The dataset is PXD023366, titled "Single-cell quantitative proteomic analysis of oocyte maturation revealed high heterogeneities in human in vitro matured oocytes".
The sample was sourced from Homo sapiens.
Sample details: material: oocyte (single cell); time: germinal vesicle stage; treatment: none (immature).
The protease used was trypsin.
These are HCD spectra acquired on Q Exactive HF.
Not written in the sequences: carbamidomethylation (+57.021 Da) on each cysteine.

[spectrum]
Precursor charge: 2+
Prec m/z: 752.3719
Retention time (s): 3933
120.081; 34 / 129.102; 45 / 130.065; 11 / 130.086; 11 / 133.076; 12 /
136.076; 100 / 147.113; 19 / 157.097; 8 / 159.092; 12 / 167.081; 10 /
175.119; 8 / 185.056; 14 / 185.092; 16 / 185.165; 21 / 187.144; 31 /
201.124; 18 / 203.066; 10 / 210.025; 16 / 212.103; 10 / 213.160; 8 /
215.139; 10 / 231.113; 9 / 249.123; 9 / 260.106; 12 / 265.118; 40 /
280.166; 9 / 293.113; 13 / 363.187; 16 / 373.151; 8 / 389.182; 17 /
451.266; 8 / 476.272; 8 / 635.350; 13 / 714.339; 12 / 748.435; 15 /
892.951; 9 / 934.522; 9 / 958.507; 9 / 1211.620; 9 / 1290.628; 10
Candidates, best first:
1. YEPSITVHLWQM [0.45]
Observed mass: 1502.729 Da
Peak labels:
imm Y	136.076
imm W	159.092
y2-18	260.106
a2	265.118
b2	293.113
int(ITVH)	451.266
int(PSITVH)	635.350
y5	714.339
y10	1211.620